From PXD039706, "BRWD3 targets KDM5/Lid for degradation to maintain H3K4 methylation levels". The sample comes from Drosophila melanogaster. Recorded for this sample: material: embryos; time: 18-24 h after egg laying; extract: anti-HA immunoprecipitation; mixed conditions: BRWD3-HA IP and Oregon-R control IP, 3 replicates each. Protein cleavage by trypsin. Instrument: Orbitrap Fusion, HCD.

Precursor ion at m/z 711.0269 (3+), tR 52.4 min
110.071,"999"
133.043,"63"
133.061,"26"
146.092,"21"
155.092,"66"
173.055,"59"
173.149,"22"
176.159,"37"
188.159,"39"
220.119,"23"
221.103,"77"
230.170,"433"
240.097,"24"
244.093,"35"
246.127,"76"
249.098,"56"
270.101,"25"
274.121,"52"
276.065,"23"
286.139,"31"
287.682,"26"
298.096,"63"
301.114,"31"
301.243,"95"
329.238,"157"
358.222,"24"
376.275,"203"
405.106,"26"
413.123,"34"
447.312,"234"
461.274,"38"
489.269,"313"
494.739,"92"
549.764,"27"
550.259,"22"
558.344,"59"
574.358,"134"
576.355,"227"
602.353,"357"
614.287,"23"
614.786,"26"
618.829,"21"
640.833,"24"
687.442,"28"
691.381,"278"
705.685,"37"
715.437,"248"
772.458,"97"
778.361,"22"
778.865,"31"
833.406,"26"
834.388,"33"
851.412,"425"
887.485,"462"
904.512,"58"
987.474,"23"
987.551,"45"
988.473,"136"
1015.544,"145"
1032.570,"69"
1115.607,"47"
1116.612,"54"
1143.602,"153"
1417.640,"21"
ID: (+229.16)-VC(+57.02)ILGDQQHC(+57.02)DEAK(+229.16)
ID confidence: 99%
Modifications: a TMT 6/10/11-plex tag on the N-terminus, carbamidomethylation on C2, carbamidomethylation on C10 and a TMT 6/10/11-plex tag on K14
Molecular formula: C83[13C]8H149N23[15N]2O29S2
Calculated monoisotopic mass: 2130.0604 Da
Precursor mass error: -0.7 ppm
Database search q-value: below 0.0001
Taxon: Drosophila melanogaster
Measured neutral mass: 2130.059 Da
Order not shown by the fragments: none
Peak annotations: 110.071 immonium H; 887.485 b6; 230.170 cleaved tag; 851.412 y5; 602.353 b3; 489.269 b2; 691.381 y4; 715.437 b4; 447.312 y2; 576.355 y3; 376.275 y1; 329.238 b1; 1143.602 b8; 1015.544 b7; 988.473 y6; 574.358 a3; 772.458 b5; 301.243 a1; 494.739 y6++; 246.127 int. C(+57.02)I-CO; 298.096 int. HC(+57.02); 133.043 immonium C(cam); 173.055 int. GD; 558.344 y3-H2O; 1116.612 a8 M+1; 274.121 int. C(+57.02)I; 1115.607 a8; 987.551 a7; 461.274 a2; 244.093 int. DQ; 413.123 int. HC(+57.02)D; 834.388 y5-NH3; 778.865 b11++ M+1; 286.139 int. LGD; 301.114 int. GDQ; 687.442 a4; 549.764 y7-H2O++; 405.106 int. C(+57.02)DE; 833.406 y5-H2O; 614.786 y8-NH3++ M+1; 270.101 int. HC(+57.02)-CO; 640.833 b9++; 276.065 int. C(+57.02)D; 614.287 y8-NH3++; 778.361 b11++; 550.259 y7-NH3++